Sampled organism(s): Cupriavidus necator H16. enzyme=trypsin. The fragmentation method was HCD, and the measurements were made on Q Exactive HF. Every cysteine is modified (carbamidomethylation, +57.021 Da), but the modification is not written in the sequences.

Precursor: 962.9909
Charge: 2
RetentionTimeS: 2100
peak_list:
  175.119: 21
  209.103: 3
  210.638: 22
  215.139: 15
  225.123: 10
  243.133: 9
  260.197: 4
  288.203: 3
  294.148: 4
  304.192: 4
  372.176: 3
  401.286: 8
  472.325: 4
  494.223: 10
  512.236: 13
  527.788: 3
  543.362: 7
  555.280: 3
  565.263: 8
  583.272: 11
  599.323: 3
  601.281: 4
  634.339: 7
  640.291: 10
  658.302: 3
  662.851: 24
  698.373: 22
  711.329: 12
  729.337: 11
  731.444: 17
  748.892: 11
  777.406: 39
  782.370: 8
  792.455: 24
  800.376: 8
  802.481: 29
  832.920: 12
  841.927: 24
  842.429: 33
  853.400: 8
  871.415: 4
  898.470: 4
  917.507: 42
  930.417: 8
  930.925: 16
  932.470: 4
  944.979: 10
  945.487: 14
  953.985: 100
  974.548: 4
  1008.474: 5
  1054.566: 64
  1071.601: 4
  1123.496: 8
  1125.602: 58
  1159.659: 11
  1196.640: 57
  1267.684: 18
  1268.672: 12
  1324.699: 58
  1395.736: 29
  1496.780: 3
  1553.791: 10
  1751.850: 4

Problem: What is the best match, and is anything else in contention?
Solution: ELEGTAGAAAHDASTAALIR (99%)

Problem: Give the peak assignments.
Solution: y1 = 175.119; y2 = 288.203; y3 = 401.286; y4 = 472.325; y5 = 543.362; y7 = 731.444; y8 = 802.481; y9 = 917.507; y10 = 1054.566; y10++ = 527.788; y11 = 1125.602; y12 = 1196.640; y13 = 1267.684; y13++ = 634.339; y14 = 1324.699; y14++ = 662.851; y15 = 1395.736; y15++ = 698.373; y16 = 1496.780; y16++ = 748.892; y17 = 1553.791; y17++ = 777.406; y18++ = 841.927; y19++ = 898.470; b2 = 243.133; b3 = 372.176; b6 = 601.281; b7 = 658.302; b8 = 729.337; b9 = 800.376; b10 = 871.415; b11 = 1008.474; b12 = 1123.496; y18-H2O++ = 832.920; b2-H2O = 225.123; b5-H2O = 512.236; b6-H2O = 583.272; b7-H2O = 640.291; b8-H2O = 711.329; b9-H2O = 782.370; b10-H2O = 853.400; a2 = 215.139; prec-H2O++ = 953.985; AH internal = 209.103; y18++ iso1 = 842.429

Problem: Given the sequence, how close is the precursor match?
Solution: Compared with the calculated m/z (962.9898), the error amounts to +1.2 ppm.

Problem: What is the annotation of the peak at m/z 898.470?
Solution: m/z 898.470, ion y19++, the last 19 residues (LEGTAGAAAHDASTAALIR), charge 2+.

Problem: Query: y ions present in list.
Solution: y1, y2, y3, y4, y5, y7, y8, y9, y10, y11, y12, y13, y14, y15, y16, y17, y18 and y19.

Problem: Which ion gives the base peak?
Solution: That peak, m/z 953.985, is prec-H2O++: the whole peptide after loss of water.